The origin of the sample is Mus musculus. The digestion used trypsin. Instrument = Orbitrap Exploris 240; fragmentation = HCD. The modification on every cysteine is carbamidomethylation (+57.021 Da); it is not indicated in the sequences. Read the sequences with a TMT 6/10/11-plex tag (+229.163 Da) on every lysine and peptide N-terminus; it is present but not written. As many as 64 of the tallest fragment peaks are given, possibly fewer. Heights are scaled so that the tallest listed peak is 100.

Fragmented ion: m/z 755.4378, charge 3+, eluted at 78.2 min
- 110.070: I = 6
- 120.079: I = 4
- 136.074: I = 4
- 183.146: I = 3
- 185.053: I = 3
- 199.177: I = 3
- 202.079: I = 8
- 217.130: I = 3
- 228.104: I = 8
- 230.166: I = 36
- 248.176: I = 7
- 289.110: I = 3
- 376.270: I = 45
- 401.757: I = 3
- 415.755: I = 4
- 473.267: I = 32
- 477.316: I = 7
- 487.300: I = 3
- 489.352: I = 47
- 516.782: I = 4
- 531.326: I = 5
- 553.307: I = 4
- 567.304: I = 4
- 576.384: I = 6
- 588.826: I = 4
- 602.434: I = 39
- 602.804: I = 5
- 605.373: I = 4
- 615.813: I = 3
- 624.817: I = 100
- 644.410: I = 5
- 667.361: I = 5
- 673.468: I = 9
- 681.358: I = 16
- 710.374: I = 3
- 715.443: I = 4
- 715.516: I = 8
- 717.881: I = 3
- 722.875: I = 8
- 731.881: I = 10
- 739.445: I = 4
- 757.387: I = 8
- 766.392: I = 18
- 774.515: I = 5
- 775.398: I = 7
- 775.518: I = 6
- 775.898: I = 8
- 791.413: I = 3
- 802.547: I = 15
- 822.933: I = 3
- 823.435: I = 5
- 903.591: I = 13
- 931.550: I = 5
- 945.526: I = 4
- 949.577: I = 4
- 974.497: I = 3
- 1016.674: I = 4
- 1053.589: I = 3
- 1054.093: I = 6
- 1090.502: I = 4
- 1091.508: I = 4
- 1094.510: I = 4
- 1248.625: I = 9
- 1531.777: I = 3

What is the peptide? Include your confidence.
NKEDSTDITSILLK (99%)

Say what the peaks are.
{"tag ion": 230.166, "y1": 376.270, "b3²⁺": 415.755, "b4²⁺": 473.267, "internal KE": 487.300, "y2": 489.352, "b5²⁺": 516.782, "b6²⁺": 567.304, "y3": 602.434, "b7-H2O²⁺": 615.813, "b7²⁺": 624.817, "a2": 673.468, "b8²⁺": 681.358, "y4": 715.516, "b9-H2O²⁺": 722.875, "b9²⁺": 731.881, "b10-H2O²⁺": 766.392, "b10²⁺": 775.398, "b10²⁺ isotope": 775.898, "y5": 802.547, "b11-H2O²⁺": 822.933, "b11-H2O²⁺ isotope": 823.435, "y6": 903.591, "b4": 945.526, "y7": 1016.674, "b7": 1248.625, "b10-H2O": 1531.777}

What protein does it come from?
E3 ubiquitin-protein ligase HACE1 (Hace1, Q3U0D9), residues 381 to 394.

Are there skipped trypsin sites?
1 missed, following K2.